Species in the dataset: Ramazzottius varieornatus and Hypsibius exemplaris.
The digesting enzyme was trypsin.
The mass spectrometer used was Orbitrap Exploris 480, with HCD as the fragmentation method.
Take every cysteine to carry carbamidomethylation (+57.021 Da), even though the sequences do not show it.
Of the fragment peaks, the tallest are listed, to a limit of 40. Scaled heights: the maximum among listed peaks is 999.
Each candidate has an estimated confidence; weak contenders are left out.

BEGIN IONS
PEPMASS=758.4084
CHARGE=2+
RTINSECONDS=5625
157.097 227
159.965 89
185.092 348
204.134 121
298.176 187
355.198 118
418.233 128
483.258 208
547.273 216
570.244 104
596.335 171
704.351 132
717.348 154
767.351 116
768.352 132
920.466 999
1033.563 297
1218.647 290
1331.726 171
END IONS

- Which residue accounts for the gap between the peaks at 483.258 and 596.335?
  The match is leucine or isoleucine (L/I): gap 113.077, residue mass 113.084.

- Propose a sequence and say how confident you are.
  SPLGQLPYIEVN[+0.9840]GK, probability 98%

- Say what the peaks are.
  y2 +GK: 204.134
y4 +VN[+0.9840]: 418.233
y5 +E: 547.273
y8 +PYI: 920.466
y9 +L: 1033.563
y11 +GQ: 1218.647
y12 +L: 1331.726
b2 +SP: 185.092
b3 +L: 298.176
b4 +G: 355.198
b5 +Q: 483.258
b6 +L: 596.335
a2: 157.097
PYIEVN[+0.9840] internal: 717.348